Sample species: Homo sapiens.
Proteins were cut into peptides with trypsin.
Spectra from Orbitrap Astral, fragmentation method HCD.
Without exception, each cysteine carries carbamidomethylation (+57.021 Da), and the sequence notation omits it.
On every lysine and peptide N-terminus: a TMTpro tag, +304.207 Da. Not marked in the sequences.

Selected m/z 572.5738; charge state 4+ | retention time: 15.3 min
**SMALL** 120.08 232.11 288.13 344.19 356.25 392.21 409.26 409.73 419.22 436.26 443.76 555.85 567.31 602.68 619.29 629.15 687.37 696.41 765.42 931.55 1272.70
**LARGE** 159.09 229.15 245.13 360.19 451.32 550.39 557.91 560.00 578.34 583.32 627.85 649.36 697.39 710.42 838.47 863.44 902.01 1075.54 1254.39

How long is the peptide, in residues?
15 amino acid residues.

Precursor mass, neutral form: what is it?
A neutral mass of 2286.266 Da follows from (m/z − 1.00728) × 4.

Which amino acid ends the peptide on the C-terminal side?
That is lysine (K).

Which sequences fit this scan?
MAAASTLVTWLQCVK
Match probability: 0.99
Other contenders: none found

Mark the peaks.
ion	m/z
imm(W)	159.09
b1	436.26
y1	451.32
y2	550.39
b3	578.34
b4	649.36
y3	710.42
y4	838.47